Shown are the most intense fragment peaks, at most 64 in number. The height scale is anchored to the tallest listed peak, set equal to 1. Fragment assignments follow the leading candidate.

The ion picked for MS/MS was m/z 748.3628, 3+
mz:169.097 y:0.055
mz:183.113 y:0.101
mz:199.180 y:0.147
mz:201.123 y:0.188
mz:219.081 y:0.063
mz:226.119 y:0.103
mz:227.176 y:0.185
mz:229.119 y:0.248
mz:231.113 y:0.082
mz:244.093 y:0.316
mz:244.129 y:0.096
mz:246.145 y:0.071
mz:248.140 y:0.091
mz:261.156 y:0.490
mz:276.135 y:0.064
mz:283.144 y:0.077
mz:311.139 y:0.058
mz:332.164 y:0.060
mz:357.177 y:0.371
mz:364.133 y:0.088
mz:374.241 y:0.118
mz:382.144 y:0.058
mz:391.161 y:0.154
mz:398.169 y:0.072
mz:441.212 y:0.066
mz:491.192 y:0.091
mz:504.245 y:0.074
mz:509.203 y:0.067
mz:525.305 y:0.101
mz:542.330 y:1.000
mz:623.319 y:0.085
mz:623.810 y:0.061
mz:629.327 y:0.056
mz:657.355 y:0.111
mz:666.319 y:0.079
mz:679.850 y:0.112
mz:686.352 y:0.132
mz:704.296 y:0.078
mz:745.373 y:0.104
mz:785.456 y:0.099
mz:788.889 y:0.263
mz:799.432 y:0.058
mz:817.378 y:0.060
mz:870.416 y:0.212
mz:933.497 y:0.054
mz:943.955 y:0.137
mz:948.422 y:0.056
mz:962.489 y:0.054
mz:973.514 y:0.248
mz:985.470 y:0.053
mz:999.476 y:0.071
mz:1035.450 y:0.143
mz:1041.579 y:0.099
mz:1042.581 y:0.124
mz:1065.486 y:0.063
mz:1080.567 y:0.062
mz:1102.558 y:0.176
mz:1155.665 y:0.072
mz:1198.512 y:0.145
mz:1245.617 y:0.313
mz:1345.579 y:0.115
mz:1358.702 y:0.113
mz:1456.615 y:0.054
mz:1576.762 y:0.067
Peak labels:
ion	m/z
y2	261.16
y3	374.24
y5	542.33
y6	657.36
y7	785.46
y9	973.51
y10	1102.56
y11	1245.62
y11²⁺	623.32
y12	1358.70
y12²⁺	679.85
y13²⁺	745.37
y14	1576.76
y14²⁺	788.89
y15²⁺	870.42
y16²⁺	943.96
y18²⁺	1065.49
b2	229.12
b3	357.18
b4	504.25
y2-NH3	244.13
y5-NH3	525.31
y17-NH3²⁺	999.48
a2	201.12
PA internal	169.10
SM internal	219.08
DQ internal	244.09
QF-CO internal	248.14
QF internal	276.14
FY-CO internal	283.14
FY internal	311.14
SMI internal	332.16
YSM-H2O internal	364.13
YSM internal	382.14
DQF internal	391.16
FYS internal	398.17
Candidates:
- IDQFYSMIE(me)EGMKDPAINK, 0.90
PTMs: methylation on E9 | Elemental formula: C99H155N23O32S2 | Monoisotopic mass: 2242.0650 Da | Matched intensity: 71% | Observed mass: 2242.067 Da

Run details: Source species: Maribacter sp. MAR_2009_72. Proteins were digested with trypsin. The measurements used Q Exactive HF as the mass spectrometer and HCD for fragmentation.